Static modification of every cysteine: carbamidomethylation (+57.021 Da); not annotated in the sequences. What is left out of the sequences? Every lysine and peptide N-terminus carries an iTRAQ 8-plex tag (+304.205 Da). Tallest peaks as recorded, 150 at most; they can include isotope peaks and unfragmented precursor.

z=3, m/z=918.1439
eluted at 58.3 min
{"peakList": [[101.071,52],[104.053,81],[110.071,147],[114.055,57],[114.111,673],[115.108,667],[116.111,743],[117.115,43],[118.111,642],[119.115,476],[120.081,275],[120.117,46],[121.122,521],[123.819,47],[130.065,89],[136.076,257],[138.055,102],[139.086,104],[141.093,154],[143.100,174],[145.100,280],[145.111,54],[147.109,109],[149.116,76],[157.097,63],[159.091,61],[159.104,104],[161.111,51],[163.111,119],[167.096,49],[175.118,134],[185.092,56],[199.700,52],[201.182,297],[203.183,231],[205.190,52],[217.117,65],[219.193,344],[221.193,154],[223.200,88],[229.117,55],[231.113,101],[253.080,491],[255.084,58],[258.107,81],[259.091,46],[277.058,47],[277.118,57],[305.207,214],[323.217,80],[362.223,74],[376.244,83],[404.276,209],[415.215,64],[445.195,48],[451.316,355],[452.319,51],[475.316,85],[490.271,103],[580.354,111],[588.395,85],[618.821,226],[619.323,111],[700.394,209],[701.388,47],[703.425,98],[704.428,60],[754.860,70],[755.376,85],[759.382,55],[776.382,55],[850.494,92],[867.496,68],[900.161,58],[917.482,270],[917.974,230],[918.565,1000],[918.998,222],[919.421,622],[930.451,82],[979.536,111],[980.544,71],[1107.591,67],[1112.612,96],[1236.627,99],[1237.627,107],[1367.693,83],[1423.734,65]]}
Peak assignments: 451.32 y1, 580.35 y2, 867.50 y5, 1112.61 y8, 404.28 b1, 475.32 b2, 588.40 b3, 703.43 b4, 850.49 b5, 979.54 b6, 1107.59 b7, 1236.63 b8, 1367.69 b9, 101.07 imm(Q), 104.05 imm(M), 114.11 tag reporter, 115.11 tag reporter, 116.11 tag reporter, 117.12 tag reporter, 118.11 tag reporter, 119.12 tag reporter, 120.12 tag reporter, 121.12 tag reporter, 452.32 y1 isotope, 704.43 b4 isotope, 980.54 b6 isotope, 1237.63 b8 isotope
Proposed sequence: VALDFEQEMTTAASSSSLEK (99%)
Precursor mass error: +0.0 ppm
Matched intensity: 40%
Termini: one end was not made by the enzyme

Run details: Organism(s): Penaeus vannamei. Hepatopancreas protein extraction, iTRAQ labelling of pooled subgroups (3 per group), LC-MS/MS on a Q Exactive HF. Conditions of this sample: material: hepatopancreas; treatment: white spot syndrome virus infection; time: 12 h post infection. The digest was prepared with trypsin. Instrument = Q Exactive HF.